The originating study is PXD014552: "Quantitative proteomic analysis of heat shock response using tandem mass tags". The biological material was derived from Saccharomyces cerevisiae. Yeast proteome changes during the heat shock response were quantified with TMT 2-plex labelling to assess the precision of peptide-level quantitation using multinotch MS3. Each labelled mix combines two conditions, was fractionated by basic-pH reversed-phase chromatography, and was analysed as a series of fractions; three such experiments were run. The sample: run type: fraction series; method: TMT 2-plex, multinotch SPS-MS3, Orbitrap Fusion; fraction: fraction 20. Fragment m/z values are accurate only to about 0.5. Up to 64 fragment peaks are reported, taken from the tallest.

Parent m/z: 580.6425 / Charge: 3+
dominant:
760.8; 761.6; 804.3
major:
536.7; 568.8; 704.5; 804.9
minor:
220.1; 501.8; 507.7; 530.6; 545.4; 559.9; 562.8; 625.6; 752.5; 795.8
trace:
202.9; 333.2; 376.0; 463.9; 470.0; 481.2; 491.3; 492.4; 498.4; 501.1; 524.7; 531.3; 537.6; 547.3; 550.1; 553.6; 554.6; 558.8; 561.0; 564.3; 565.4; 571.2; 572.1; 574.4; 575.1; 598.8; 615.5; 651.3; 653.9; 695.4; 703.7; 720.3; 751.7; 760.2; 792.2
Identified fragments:
ion	m/z
y2+ +SN	220.1
y3+ +I	333.2
y6+ +C(cam)GT	651.3
b5++	545.4
b6++ +C(cam)	625.6
b7++ +G	653.9
b8++ +T	704.5
b9++ +I	760.8
b10++ +S	804.3
b5-H2O++ or b5-NH3++	536.7
Hits:
  (tmt)-K(tmt)YPNQC(cam)GTISN (prob. 0.99)
Modified residues: a TMT 6/10/11-plex tag on the N-terminus, a TMT 6/10/11-plex tag on K1 and carbamidomethylation on C6
Elemental formula: C69[13C]8H124N18[15N]2O23S
Error: -1.2 ppm
Bond coverage: 6 of 10